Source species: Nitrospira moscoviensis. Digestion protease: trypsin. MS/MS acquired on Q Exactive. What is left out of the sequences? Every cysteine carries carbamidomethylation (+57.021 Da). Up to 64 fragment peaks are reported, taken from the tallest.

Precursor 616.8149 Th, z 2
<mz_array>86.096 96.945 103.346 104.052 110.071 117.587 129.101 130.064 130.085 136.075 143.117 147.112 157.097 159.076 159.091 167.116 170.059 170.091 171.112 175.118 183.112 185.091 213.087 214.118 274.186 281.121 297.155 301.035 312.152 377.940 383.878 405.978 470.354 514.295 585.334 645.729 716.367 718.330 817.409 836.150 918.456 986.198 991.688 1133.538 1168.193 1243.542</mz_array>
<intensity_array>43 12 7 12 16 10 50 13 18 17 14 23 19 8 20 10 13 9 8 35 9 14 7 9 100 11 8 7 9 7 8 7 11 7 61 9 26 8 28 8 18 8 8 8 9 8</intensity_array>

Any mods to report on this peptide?
Modifications to report: none.

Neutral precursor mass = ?
1231.615 Da, calculated as (m/z − 1.00728) × 2.

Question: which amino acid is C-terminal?
R = arginine.

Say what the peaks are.
* 104.052 = M immonium
* 129.101 = a2+
* 157.097 = b2+
* 159.076 = internal GT
* 175.118 = y1+
* 214.118 = b3+
* 274.186 = y2+
* 297.155 = b4-H2O+
* 312.152 = internal PVD
* 585.334 = y5+
* 716.367 = y6+
* 817.409 = y7+
* 918.456 = y8+
* 1133.538 = y11+

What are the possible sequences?
VGGTTTMPVDVR
How sure: 0.99

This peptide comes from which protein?
Sigma-54 dependent transcriptional regulator (atoC, A0A0K2GEN3), residues 268 to 279.

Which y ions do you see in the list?
y1, y2, y5, y6, y7, y8 and y11.